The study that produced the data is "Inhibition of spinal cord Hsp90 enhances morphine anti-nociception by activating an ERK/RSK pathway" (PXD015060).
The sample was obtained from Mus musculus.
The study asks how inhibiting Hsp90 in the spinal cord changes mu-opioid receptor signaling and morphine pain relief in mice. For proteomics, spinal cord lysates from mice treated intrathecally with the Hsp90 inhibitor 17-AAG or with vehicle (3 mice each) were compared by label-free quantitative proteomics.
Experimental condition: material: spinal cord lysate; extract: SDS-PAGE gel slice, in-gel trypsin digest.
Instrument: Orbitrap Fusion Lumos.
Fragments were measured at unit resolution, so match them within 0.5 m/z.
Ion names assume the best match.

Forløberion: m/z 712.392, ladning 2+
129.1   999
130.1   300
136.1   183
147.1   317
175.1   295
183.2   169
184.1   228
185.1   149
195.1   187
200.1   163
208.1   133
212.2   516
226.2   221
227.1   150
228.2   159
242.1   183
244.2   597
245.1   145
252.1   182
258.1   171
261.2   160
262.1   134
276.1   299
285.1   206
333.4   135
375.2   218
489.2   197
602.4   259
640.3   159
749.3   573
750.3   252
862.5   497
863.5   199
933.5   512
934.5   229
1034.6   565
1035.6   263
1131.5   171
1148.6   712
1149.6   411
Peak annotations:
mz,ion
1148.6,y10
749.3,y6
1034.6,y9
933.5,y8
862.5,y7
1149.6,y10 iso1
276.1,b2
175.1,y1
1035.6,y9 iso1
602.4,y5
750.3,y6 iso1
934.5,y8 iso1
375.2,y3
863.5,y7 iso1
489.2,y4
1131.5,y10-NH3
258.1,b2-H2O
262.1,y2
Top hit: M(ox)KNTAIFINISR
Confidence: confident, 99%
PTMs: oxidation on M1
Calculated monoisotopic mass: 1422.7653 Da
Explained intensity: 51%
Bond coverage: 10 of 11
Source protein: Glyoxylate reductase/hydroxypyruvate reductase (Grhpr, Q91Z53)
Protein positions: 234-245
Taxon: Mus musculus
Order not fixed by the main ion series: M1-K2